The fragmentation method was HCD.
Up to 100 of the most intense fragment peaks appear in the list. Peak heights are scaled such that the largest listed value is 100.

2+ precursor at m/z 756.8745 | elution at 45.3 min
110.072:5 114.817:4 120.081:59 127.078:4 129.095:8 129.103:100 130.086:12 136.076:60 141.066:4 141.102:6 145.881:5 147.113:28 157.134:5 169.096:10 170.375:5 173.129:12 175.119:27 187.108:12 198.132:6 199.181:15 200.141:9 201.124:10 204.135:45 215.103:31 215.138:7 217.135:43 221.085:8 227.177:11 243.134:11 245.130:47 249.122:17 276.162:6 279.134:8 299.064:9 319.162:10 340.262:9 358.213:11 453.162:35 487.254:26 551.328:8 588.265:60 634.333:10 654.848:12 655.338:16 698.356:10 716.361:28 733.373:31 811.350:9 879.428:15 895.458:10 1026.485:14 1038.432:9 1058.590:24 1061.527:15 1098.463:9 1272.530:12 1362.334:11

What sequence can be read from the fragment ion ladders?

The neutral mass of the precursor (m/z 756.8745, 2+) is 1511.734 Da.

Take water plus a proton (19.018) as the start and read the y series from the C-terminus:
y1 147.113: +128.095 = K
y2 204.135: +57.022 = G
y3 319.162: +115.027 = D
y(n) 588.265: +269.103 = residues not identified by this step
y(n) 716.361: +128.096 = K
y(n) 879.428: +163.067 = Y
y(n) 1026.485: +147.057 = F
From the final y ion to the whole peptide (MH+): 486.26 = residues not identified by this step

b ladder as read from the N-terminus, with a proton (1.007) as the base:
b2 245.130: +244.123 = a mass that would fit F + P, or L/I + M
b3 358.213: +113.083 = L/I
b4 487.254: +129.041 = E
b5 634.333: +147.079 = F

What the steps support is [gap 244.123]LEFYK[gap 269.103]DGK; they leave the rest open. Mass does not tell L from I, so L stands for either.

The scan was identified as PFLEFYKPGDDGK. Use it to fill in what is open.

244.123 = PF (calculated 244.121)
269.103 = PGD (calculated 269.101)
Whole peptide: calculated 1511.730 Da, measured 1511.734.

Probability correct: 0.99
Fragment matches:
- y1, 147.113
- y2, 204.135
- y3, 319.162
- y6, 588.265
- y7, 716.361
- y8, 879.428
- y9, 1026.485
- b2, 245.130
- b3, 358.213
- b4, 487.254
- b5, 634.333
- y1-H2O, 129.103
- y1-NH3, 130.086
- y2-NH3, 187.108
- y7-H2O, 698.356
- a2, 217.135
- int LE-CO, 215.138
- int LE, 243.134
- immonium F, 120.081
- immonium Y, 136.076